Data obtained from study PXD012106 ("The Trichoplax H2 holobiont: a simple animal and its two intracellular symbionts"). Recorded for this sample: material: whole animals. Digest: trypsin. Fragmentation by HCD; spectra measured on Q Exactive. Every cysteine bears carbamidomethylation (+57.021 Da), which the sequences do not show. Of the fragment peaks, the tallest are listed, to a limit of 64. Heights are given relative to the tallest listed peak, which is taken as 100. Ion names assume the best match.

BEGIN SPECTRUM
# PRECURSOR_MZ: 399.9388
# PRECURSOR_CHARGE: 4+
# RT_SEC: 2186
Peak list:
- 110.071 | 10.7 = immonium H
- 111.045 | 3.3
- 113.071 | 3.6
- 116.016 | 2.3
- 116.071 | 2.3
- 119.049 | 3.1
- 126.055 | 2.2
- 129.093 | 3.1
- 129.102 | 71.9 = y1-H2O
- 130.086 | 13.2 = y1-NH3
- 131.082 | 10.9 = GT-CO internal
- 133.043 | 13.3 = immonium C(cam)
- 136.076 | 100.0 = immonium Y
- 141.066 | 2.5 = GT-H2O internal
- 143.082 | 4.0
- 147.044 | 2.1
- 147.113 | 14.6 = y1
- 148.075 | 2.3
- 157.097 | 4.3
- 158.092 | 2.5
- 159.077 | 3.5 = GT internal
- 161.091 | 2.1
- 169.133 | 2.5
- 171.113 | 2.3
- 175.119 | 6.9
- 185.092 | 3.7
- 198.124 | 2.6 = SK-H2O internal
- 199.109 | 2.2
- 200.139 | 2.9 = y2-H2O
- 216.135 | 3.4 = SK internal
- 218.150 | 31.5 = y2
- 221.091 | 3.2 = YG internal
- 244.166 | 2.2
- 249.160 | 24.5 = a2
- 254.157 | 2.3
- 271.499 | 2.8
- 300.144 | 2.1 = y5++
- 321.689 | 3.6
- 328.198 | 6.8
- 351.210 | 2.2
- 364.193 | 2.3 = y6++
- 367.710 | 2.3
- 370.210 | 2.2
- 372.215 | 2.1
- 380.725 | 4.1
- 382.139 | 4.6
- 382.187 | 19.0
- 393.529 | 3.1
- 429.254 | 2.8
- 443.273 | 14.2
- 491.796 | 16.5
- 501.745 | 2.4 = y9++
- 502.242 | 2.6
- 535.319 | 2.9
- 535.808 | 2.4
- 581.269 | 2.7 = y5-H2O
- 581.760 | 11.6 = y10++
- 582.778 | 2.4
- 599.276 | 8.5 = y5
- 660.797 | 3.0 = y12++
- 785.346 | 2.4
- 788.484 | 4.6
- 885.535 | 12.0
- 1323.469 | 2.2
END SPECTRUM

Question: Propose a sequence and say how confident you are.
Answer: {"LYGTCSTSKHEDAK": 0.99}

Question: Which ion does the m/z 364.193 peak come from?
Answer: The ion observed at m/z 364.193 is y6++. It represents the last 6 residues (KHEDAK), charge 2+.

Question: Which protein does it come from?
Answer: Enoyl reductase (ER) domain-containing protein (TRIADDRAFT_13142, B3S5H8, Trichoplax adhaerens), residues 168 to 181.

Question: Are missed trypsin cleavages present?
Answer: 1, on the C-terminal side of K9.

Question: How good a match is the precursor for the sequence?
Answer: The expected m/z is 399.9385, making the error +0.7 ppm.